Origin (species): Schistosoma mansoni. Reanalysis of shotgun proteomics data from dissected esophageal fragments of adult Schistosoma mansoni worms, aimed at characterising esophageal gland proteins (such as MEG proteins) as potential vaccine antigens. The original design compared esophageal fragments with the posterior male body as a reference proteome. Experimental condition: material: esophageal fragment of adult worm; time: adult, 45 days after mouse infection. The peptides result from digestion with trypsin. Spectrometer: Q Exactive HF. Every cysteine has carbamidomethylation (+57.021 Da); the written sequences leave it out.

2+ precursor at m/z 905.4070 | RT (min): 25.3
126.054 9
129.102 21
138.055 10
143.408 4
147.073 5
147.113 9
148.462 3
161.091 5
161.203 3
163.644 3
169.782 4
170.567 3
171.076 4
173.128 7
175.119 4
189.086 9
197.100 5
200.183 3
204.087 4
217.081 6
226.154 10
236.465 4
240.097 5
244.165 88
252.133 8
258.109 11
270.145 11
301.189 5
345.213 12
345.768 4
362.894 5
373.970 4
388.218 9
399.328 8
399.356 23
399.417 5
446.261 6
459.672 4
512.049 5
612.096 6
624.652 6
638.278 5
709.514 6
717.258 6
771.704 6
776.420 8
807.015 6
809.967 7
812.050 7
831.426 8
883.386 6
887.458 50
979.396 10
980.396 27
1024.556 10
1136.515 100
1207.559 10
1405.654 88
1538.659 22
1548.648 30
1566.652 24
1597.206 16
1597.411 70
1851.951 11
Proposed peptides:
  TSSEPTAPADEQQTTPK and a sodium ion in place of a proton (+21.982 Da), position not fixed by the fragments (0.90)
Protein: LLGL domain-containing protein (A0A5K4FD99)
Residues: 874-890
Labelled peaks: 129.102 [y1-18]; 147.113 [y1]; 161.091 [a2]; 171.076 [b2-18]; 189.086 [b2]; 217.081 [int. SE]; 226.154 [y2-18]; 244.165 [y2]; 252.133 [int. PTA-18]; 258.109 [b3-18]; 270.145 [int. PTA]; 345.213 [y3]; 446.261 [y4]; 831.426 [y7]; 979.396 [b10]; 1136.515 [y10]; 1207.559 [y11]; 1405.654 [y13]; 1538.659 [a15]; 1548.648 [b15-18]; 1566.652 [b15]